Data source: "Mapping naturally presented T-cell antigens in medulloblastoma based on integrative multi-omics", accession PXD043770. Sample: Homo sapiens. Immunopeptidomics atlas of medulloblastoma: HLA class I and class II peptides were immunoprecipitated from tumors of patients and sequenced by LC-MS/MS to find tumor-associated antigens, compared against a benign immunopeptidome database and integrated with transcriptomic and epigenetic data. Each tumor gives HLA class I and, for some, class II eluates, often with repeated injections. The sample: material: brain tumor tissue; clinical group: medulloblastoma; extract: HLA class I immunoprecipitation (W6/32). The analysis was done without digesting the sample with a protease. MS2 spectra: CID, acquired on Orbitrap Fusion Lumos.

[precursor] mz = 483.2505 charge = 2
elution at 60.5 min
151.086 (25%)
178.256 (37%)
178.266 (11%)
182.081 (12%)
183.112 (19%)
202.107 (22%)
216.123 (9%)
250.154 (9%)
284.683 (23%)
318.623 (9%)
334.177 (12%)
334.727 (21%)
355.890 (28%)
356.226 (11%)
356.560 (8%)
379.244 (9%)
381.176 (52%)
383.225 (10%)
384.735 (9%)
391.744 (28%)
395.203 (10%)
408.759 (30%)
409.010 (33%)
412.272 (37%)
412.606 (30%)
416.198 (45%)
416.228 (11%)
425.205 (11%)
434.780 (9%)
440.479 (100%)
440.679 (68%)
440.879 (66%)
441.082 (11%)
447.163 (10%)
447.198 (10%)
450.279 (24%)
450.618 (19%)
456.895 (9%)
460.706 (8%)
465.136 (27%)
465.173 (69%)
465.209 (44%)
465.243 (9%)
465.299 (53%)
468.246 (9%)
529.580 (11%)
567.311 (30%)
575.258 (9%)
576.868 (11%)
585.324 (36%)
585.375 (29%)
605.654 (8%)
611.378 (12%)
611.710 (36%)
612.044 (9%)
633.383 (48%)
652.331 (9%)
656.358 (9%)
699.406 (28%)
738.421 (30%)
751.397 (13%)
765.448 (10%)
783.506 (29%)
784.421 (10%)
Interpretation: DVVATVAQY
ID confidence: probable
Molecular formula: C43H68N10O15 | Calculated mass: 964.4866 Da | Backbone bonds with an ion: 5 of 8 | Protein match: 1-phosphatidylinositol 4,5-bisphosphate phosphodiesterase delta-4 (PLCD4, Q9BRC7) | Protein positions: 362-370 | Species: Homo sapiens | Precursor neutral mass: 964.486 Da | Order not shown by the fragments: D1-V2, A4-V6
Fragment assignments:
381.176,y3
585.324,b6
567.311,b6-H2O
751.397,y7
182.081,y1
784.421,b8
652.331,y6
656.358,b7
468.246,b5-H2O